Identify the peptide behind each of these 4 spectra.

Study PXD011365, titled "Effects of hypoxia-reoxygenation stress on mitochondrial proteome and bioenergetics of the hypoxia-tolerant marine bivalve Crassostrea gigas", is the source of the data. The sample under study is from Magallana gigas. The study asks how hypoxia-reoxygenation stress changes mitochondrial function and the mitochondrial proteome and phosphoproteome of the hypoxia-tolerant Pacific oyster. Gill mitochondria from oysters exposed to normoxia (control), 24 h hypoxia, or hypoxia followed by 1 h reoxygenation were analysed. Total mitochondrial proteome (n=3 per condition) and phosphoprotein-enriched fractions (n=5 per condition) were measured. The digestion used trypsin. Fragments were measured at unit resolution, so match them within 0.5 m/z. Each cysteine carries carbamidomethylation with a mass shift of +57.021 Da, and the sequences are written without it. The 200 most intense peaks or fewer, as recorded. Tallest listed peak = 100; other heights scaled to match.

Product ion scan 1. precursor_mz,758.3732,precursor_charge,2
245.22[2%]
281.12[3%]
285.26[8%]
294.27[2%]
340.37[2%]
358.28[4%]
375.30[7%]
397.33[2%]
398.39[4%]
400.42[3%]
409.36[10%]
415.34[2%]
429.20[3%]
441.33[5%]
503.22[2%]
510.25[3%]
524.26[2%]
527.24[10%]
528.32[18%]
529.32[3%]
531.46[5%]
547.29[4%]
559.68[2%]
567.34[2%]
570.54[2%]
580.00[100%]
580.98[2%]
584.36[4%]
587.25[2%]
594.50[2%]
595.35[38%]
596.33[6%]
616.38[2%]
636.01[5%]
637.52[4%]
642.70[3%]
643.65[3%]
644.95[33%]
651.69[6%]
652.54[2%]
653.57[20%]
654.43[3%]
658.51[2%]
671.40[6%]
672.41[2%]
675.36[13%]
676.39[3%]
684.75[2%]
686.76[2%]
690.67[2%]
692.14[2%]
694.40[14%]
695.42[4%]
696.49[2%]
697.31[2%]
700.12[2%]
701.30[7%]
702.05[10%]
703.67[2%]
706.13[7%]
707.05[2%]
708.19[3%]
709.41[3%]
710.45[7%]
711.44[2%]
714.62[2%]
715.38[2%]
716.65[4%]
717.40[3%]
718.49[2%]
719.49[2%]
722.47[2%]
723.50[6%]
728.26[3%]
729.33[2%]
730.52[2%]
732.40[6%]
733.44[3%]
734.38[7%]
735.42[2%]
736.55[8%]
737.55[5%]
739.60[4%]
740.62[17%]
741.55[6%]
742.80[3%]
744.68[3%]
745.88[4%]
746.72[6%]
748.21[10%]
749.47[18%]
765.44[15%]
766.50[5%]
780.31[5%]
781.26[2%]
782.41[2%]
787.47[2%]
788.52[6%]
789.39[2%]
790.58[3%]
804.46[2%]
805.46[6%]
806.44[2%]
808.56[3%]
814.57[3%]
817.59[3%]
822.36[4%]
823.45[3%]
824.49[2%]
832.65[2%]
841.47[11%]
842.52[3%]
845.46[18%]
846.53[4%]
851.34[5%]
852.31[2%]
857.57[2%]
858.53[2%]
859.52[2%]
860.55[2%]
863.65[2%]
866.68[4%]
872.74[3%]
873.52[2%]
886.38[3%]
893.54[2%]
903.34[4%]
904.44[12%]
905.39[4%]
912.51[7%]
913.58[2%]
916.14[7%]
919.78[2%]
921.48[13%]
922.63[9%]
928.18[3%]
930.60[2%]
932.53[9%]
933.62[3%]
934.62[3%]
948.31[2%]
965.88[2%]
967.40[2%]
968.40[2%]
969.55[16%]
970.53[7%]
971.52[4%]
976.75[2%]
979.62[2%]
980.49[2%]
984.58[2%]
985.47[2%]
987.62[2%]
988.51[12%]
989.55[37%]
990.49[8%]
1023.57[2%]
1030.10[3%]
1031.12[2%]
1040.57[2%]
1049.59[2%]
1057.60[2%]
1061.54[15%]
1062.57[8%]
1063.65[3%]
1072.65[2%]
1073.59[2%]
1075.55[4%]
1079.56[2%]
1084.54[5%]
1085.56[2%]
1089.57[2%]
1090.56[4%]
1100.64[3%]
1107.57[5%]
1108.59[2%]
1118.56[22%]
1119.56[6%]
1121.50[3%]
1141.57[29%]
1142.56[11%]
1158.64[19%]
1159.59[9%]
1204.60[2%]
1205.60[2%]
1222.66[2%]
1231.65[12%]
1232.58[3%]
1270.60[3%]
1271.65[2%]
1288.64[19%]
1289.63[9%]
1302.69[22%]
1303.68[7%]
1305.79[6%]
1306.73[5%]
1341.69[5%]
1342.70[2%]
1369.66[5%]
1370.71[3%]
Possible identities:
1) NLFGDGFAVWYAR [near certain]
Elemental formula: C73H98N18O18; Backbone bonds with an ion: 10 of 12; Order not fixed by the main ion series: N1-L2, Y11-A12
Peaks accounted for:
358.28  b3-NH3
375.30  b3
409.36  y3
547.29  b5
595.35  y4
596.33  y4 iso1
644.95  y11++
694.40  y5
695.42  y5 iso1
734.38  b7-NH3
735.42  b7-NH3 iso1
749.47  precursor-H2O++
765.44  y6
766.50  y6 iso1
822.36  b8
904.44  b9-NH3
905.39  b9-NH3 iso1
912.51  y7
913.58  y7 iso1
921.48  b9
922.63  b9 iso1
969.55  y8
970.53  y8 iso1
1084.54  y9
1085.56  y9 iso1
1090.56  b10-NH3
1107.57  b10
1108.59  b10 iso1
1141.57  y10
1142.56  y10 iso1
1288.64  y11
1289.63  y11 iso1
1341.69  b12
1342.70  b12 iso1

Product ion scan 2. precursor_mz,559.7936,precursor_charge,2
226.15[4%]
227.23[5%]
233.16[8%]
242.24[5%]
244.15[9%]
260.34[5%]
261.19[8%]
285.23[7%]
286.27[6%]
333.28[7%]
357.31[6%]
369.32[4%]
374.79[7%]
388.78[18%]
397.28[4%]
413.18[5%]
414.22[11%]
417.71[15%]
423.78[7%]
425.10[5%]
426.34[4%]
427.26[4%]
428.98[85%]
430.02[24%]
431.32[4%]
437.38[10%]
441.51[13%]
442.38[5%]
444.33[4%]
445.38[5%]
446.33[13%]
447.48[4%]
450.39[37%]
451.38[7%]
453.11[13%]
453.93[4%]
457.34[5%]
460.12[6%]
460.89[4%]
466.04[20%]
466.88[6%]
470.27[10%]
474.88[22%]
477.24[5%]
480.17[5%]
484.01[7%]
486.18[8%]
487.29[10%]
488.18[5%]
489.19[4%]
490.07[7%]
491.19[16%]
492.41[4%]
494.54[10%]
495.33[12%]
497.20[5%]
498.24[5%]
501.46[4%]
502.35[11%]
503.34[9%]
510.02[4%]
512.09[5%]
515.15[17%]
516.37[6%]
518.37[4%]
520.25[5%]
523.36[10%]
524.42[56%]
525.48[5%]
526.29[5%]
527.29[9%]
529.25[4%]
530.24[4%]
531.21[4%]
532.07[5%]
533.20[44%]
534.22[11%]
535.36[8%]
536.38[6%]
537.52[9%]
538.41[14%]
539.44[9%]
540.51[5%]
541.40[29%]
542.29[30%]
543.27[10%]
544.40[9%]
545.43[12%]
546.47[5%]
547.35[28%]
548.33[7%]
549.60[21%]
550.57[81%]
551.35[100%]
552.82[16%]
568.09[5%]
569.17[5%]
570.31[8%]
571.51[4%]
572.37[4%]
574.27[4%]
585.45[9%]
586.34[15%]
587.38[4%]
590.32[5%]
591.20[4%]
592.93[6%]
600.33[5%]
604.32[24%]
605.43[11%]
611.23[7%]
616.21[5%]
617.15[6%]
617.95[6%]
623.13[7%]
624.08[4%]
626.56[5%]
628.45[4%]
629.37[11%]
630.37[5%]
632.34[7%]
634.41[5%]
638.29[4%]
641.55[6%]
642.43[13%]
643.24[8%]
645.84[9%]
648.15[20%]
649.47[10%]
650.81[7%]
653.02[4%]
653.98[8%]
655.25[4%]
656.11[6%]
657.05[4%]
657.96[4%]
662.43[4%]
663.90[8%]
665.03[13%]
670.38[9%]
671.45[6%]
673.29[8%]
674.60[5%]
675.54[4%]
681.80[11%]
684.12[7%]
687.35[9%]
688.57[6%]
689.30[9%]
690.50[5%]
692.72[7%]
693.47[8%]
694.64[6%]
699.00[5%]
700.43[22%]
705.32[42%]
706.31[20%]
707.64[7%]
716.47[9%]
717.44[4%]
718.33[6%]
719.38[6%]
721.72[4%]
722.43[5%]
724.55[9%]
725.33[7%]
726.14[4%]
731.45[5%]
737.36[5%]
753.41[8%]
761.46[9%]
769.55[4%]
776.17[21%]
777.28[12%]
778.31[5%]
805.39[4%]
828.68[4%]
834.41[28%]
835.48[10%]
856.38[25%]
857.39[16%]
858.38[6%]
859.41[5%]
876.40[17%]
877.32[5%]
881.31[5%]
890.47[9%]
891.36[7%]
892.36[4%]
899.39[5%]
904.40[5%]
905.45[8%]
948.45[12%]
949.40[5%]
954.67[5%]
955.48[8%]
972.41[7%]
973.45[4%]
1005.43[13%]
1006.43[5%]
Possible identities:
1) LGNETASWIK [near certain]
Elemental formula: C50H79N13O16; Backbone bonds with an ion: 8 of 9; Order not fixed by the main ion series: W8-I9
Peaks accounted for:
414.22  b4
446.33  y3
447.48  y3 iso1
497.20  b5-H2O
515.15  b5
533.20  y4
534.22  y4 iso1
550.57  precursor-H2O++
569.17  b6-NH3
604.32  y5
605.43  y5 iso1
655.25  b7-H2O
673.29  b7
687.35  y6-H2O
705.32  y6
706.31  y6 iso1
834.41  y7
835.48  y7 iso1
948.45  y8
949.40  y8 iso1
972.41  b9
973.45  b9 iso1
1005.43  y9
1006.43  y9 iso1

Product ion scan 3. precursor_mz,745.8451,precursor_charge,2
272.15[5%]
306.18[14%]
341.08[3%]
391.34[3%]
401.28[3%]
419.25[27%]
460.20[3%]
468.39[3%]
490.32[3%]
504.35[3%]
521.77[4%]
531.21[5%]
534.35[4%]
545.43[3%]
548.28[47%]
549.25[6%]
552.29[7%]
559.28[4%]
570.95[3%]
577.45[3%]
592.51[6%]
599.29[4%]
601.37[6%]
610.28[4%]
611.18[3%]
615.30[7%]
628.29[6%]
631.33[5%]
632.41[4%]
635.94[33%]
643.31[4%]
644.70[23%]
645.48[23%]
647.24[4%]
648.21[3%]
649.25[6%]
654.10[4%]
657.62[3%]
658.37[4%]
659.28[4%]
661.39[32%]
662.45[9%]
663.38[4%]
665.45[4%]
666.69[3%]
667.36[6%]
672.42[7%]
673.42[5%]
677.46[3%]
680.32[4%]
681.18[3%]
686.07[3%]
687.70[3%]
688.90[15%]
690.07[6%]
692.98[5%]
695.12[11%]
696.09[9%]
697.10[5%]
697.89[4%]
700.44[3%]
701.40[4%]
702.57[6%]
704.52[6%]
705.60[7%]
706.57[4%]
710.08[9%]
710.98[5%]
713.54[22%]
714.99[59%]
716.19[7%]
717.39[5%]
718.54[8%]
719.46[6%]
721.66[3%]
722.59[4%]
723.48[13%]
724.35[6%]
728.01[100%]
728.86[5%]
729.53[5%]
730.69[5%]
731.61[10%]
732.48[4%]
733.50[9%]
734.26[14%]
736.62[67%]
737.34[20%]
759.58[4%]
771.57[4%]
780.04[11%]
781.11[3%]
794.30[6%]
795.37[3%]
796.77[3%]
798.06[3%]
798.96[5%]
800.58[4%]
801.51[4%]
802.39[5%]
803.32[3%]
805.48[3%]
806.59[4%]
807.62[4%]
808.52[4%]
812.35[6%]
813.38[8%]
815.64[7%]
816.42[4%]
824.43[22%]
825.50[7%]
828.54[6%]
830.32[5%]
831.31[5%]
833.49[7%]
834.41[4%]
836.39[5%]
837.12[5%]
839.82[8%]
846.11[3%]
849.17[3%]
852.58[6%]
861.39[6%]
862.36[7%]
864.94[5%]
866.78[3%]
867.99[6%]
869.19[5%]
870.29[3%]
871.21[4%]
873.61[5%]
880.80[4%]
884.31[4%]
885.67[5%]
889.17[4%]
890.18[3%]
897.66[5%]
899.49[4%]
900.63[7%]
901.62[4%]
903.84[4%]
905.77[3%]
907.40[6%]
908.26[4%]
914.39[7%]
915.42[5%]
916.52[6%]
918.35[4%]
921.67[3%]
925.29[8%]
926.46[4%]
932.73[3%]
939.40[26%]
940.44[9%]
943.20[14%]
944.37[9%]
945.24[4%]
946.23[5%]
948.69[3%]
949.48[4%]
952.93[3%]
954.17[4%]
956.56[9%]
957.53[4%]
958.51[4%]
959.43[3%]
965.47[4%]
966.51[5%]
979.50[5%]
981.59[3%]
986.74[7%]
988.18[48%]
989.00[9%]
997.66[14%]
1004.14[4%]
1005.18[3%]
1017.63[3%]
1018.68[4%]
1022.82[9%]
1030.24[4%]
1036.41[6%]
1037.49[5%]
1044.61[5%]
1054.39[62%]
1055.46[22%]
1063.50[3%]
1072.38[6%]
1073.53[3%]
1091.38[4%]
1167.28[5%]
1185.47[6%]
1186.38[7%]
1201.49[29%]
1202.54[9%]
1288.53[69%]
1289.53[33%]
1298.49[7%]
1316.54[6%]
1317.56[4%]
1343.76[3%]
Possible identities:
1) TTSFDDYLELMR [near certain]
Elemental formula: C65H99N15O23S; Backbone bonds with an ion: 10 of 11; Order not fixed by the main ion series: none
Peaks accounted for:
306.18  y2
419.25  y3
548.28  y4
549.25  y4 iso1
552.29  b5
635.94  y10-H2O++
644.70  y10++
649.25  b6-H2O
661.39  y5
662.45  y5 iso1
736.62  precursor-H2O++
824.43  y6
825.50  y6 iso1
830.32  b7
939.40  y7
940.44  y7 iso1
1036.41  y8-H2O
1054.39  y8
1055.46  y8 iso1
1072.38  b9
1073.53  b9 iso1
1185.47  b10
1201.49  y9
1202.54  y9 iso1
1288.53  y10
1289.53  y10 iso1
1298.49  b11-H2O
1316.54  b11
1317.56  b11 iso1

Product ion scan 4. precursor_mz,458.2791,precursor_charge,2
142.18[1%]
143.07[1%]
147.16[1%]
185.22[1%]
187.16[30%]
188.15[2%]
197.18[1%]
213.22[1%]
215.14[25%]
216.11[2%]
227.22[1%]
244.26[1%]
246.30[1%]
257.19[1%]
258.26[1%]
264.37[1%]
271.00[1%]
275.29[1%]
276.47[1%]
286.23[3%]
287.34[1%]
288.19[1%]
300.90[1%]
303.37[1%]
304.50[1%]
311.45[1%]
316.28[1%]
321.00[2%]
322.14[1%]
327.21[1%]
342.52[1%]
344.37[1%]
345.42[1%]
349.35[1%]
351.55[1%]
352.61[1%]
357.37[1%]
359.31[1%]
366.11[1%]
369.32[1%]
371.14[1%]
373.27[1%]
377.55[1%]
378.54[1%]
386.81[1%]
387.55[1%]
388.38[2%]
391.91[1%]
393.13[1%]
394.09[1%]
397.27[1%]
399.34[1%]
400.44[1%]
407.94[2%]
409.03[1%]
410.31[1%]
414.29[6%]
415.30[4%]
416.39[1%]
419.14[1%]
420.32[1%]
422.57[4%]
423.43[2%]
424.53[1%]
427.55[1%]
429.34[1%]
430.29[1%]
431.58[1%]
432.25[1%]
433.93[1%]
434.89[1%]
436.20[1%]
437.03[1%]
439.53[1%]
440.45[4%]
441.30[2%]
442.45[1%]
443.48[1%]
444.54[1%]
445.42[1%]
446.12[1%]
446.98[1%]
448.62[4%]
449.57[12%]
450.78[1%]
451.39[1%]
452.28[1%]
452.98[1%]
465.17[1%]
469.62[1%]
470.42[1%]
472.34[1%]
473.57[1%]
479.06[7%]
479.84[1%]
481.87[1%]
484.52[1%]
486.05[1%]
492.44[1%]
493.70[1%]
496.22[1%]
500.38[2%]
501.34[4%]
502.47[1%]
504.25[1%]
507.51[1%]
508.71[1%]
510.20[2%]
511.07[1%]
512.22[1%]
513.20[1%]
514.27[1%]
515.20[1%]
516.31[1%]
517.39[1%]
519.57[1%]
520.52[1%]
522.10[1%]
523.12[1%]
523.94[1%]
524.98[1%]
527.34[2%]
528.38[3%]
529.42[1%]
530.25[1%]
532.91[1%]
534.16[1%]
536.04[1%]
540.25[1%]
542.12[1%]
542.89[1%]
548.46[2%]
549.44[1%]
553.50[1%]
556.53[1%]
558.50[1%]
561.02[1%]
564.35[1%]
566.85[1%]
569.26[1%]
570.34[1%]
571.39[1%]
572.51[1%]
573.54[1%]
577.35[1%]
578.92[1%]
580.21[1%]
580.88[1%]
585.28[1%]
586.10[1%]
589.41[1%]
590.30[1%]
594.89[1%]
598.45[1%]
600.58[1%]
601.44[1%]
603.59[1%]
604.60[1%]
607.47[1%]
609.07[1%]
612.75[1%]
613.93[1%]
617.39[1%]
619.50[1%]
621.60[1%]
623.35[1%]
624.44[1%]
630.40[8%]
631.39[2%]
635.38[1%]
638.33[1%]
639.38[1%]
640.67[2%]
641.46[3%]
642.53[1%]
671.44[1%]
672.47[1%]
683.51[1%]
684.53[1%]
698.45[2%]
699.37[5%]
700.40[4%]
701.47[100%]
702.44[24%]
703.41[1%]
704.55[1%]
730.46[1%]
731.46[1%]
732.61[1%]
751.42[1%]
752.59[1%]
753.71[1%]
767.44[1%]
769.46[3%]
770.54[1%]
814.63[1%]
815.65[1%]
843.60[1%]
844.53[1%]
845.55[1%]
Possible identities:
1) TLAELLQK [near certain]
Elemental formula: C41H74N10O13; Backbone bonds with an ion: 6 of 7; Order not fixed by the main ion series: T1-L2
Peaks accounted for:
187.16  a2
215.14  b2
286.23  b3
388.38  y3
415.30  b4
416.39  b4 iso1
449.57  precursor-H2O++
500.38  a5
501.34  y4
502.47  y4 iso1
528.38  b5
630.40  y5
631.39  y5 iso1
641.46  b6
642.53  b6 iso1
701.47  y6
702.44  y6 iso1
769.46  b7
770.54  b7 iso1